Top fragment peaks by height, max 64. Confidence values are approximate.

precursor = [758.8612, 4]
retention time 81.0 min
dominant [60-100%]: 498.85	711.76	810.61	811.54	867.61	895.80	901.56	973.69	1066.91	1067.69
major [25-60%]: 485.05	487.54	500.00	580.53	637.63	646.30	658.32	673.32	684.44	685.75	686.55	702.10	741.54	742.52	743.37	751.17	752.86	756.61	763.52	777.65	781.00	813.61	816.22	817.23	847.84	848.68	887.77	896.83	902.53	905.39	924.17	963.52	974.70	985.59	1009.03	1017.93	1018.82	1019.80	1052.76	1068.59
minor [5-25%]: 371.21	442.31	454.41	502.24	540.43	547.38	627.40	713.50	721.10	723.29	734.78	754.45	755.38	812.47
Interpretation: DTRPPSSC[Carbamidomethyl]PPFC[Carbamidomethyl]PYPHYPLSFSPLGR, probability 0.99
Chemical formula: C138H198N36O38S2; Calculated monoisotopic mass: 3031.4109 Da; Precursor mass error: +1.6 ppm; Bond coverage: 7 of 25; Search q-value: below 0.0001; Observed mass: 3031.416 Da; Order taken from the database: D1-S7, P9-C12, P13-P15, H16-Y17, P18-L19, S20-S22, P23-R26
Fragment annotation: y4 442.31, y9^2+ 487.54, y11^2+ 637.63, b12^2+ 702.10, y18^3+ 711.76, a7 713.50, b7 741.54, b7 M+1 742.52, y7 763.52, y14^2+ 816.22, b8 901.56, b8 M+1 902.53, y9 973.69, y18^2+ 1066.91

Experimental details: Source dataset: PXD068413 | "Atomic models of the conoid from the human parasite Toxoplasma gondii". The biological material was derived from Toxoplasma gondii. For digestion, trypsin was used. Measured on Orbitrap Eclipse. MS2 resolution: low (0.5 m/z tolerance).